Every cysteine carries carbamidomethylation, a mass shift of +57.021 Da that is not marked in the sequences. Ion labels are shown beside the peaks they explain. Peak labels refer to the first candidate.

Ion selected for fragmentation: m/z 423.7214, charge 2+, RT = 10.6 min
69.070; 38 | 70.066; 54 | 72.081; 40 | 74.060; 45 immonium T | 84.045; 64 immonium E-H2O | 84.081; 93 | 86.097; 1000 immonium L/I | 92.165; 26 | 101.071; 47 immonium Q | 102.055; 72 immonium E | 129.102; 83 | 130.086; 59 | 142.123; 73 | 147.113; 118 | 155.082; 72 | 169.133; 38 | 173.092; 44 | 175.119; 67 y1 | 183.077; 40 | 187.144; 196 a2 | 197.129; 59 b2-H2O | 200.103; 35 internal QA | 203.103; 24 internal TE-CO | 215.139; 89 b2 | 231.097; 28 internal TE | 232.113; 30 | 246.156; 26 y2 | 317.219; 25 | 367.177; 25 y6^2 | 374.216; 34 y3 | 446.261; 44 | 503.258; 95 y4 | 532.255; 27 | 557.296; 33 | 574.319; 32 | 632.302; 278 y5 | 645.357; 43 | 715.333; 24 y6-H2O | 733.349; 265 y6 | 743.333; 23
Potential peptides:
1) ITEEQAR (prob. 50%)
2) LTEEQAR (prob. 50%)
The I/L forms fit the peaks equally well.
Neutral mass: 845.428 Da

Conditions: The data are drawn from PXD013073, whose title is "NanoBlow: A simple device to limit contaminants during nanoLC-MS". The analysed material came from Mus musculus. Sample details: material: brain tryptic digest; dose: 100 ng peptide injected. The sample was digested using trypsin. MS instrument: Q Exactive | fragmentation: HCD.